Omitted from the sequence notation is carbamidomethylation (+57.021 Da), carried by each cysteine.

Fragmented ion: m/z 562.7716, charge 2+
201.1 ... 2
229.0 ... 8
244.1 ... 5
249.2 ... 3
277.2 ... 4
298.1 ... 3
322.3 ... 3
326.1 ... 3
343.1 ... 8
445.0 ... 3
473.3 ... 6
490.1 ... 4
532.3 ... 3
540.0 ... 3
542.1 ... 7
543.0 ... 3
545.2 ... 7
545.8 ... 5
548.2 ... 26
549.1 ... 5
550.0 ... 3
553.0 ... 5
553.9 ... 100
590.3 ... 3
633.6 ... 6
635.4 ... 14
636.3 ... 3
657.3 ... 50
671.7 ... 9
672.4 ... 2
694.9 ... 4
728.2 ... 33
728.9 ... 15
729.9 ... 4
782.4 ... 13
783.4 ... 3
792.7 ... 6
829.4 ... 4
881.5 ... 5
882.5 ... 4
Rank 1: QDVFSPEFR (0.99)
PTMs: none; Precursor error: -1.0 ppm; Explained intensity: 61%; Bond coverage: 5 of 8; Organism: Trypanosoma brucei
Peaks accounted for: y2 at 322.3 | y4 at 548.2 | y5 at 635.4 | y6 at 782.4 | y7 at 881.5 | b2 at 244.1 | b3 at 343.1 | b3-17 at 326.1 | b4-17 at 473.3 | b6-17 at 657.3 | parent-18^2 at 553.9 | y4 isotope at 549.1 | y5 isotope at 636.3 | y6 isotope at 783.4

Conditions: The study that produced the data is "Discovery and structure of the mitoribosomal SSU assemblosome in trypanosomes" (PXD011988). The sample material stems from Trypanosoma brucei brucei TREU927. The proteins were cleaved with trypsin. MS used: LTQ Orbitrap Elite. MS2 resolution: low (0.5 m/z tolerance).